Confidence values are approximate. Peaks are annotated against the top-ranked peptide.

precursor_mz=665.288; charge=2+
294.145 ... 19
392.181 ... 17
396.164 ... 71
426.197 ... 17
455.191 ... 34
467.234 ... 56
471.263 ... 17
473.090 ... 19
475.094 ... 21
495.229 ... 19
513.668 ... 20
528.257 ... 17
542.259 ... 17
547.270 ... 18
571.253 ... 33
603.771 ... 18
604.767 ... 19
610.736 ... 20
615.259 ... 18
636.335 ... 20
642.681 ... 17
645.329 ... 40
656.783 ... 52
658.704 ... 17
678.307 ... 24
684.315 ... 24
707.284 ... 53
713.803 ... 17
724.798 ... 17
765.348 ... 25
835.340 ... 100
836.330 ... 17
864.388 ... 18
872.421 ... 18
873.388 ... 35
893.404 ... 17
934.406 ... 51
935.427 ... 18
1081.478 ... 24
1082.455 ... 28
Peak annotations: y5 = 707.28; y6 +Q = 835.34; y7 +V = 934.41; y8 +F = 1081.48; b3 +(pyro)-QHF = 396.16; b4 +V = 495.23; a4 = 467.23
Best hit: (pyro)-QHFVQWC(cam)ADR
Confidence: 90%
Elemental formula: C59H80N18O16S | Explained intensity: 34% | Backbone bonds with an ion: 4 of 9 | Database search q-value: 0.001 | Precursor neutral mass: 1328.561 Da | Order not shown by the fragments: Q1-H2, W6-R10

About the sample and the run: Sample conditions: organism: Macaca fascicularis; material: sperm. Digestion: trypsin. Instrument of acquisition: timsTOF Pro.